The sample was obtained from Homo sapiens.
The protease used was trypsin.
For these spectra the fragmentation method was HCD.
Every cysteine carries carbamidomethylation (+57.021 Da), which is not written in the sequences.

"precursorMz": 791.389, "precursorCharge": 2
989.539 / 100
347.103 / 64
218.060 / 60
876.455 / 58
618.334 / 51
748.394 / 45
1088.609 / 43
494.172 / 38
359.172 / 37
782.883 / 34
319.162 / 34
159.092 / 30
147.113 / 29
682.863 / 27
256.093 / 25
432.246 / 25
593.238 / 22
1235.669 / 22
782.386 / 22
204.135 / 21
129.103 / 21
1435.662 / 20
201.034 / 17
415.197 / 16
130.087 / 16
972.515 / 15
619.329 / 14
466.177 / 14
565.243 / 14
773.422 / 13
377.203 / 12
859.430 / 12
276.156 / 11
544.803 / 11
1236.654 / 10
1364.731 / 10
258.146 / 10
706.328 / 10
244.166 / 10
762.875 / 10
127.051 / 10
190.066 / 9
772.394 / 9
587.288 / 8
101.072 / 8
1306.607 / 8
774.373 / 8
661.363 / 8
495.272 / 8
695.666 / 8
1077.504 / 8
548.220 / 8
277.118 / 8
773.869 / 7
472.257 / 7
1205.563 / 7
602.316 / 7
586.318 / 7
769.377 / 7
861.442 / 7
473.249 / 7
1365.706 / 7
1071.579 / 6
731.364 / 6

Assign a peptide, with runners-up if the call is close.
GCEFVLQSRQTEK, probability 0.99

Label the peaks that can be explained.
y1 at 147.113, y2 at 276.156, y3 at 377.203, y5 at 661.363, y6 at 748.394, y7 at 876.455, y8 at 989.539, y8++ at 495.272, y9 at 1088.609, y9++ at 544.803, y10 at 1235.669, y10++ at 618.334, y11 at 1364.731, y11++ at 682.863, y12++ at 762.875, b2 at 218.060, b3 at 347.103, b4 at 494.172, b5 at 593.238, b6 at 706.328, b9 at 1077.504, b10 at 1205.563, b11 at 1306.607, b12 at 1435.662, y1-H2O at 129.103, y1-NH3 at 130.087, y2-H2O at 258.146, y6-NH3 at 731.364, y7-NH3 at 859.430, y8-NH3 at 972.515, y9-NH3 at 1071.579, a2 at 190.066, a4 at 466.177, a5 at 565.243, precursor-H2O++ at 782.386, precursor-NH3++ at 782.883, int EF at 277.118, int SRQT at 473.249, Imm-Q at 101.072

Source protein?
Calcium-activated chloride channel regulator 1 (CLCA1, A8K7I4), residues 222 to 234.

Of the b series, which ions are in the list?
b2, b3, b4, b5, b6, b9, b10, b11 and b12.